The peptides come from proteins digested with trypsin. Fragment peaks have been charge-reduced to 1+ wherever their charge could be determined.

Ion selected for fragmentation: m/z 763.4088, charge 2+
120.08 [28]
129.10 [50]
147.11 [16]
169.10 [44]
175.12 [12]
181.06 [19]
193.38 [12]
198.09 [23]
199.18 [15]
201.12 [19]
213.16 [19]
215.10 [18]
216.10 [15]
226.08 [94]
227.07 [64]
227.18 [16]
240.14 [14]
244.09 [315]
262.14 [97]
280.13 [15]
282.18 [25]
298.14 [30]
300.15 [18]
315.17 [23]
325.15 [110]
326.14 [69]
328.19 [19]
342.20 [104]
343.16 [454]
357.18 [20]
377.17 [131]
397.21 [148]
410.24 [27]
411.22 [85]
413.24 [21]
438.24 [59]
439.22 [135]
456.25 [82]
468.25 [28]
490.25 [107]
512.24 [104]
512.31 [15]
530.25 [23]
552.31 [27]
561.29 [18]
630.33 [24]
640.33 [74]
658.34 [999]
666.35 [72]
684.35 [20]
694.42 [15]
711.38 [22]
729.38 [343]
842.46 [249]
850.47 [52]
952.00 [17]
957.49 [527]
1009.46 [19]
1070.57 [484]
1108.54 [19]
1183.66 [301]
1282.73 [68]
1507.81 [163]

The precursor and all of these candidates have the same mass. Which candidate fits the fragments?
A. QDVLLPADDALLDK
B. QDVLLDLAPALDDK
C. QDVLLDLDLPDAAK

The answer is B. Matched ions (b and y): 9 for A, 16 for B and 11 for C.

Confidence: 0.99
Peak annotations: y6 at 658.34 | y9 at 957.49 | y10 at 1070.57 | b3 at 343.16 | y7 at 729.38 | b2 at 244.09 | y11 at 1183.66 | y8 at 842.46 | internal-DLAP at 397.21 | b4-NH3 at 439.22 | y3 at 377.17 | b3-H2O at 325.15 | y4 at 490.25 | internal-LLD at 342.20 | internal-PALDD at 512.24 | y2 at 262.14 | b2-H2O at 226.08 | b4 at 456.25 | y6-H2O at 640.33 | b6-H2O at 666.35 | b3-NH3 at 326.14 | y12 at 1282.73 | b2-NH3 at 227.07 | b4-H2O at 438.24 | b8-H2O at 850.47 | y1-H2O at 129.10 | internal-AP at 169.10 | b5-NH3 at 552.31 | internal-LAP at 282.18 | a3 at 315.17 | y7-H2O at 711.38 | internal-LDLA at 413.24 | b6 at 684.35 | internal-VL at 213.16 | internal-DVL at 328.19 | internal-DV at 215.10 | y5 at 561.29 | internal-DLA at 300.15 | y1 at 147.11 | internal-LL at 227.18 | a2 at 216.10 | internal-LL-CO at 199.18 | internal-APA at 240.14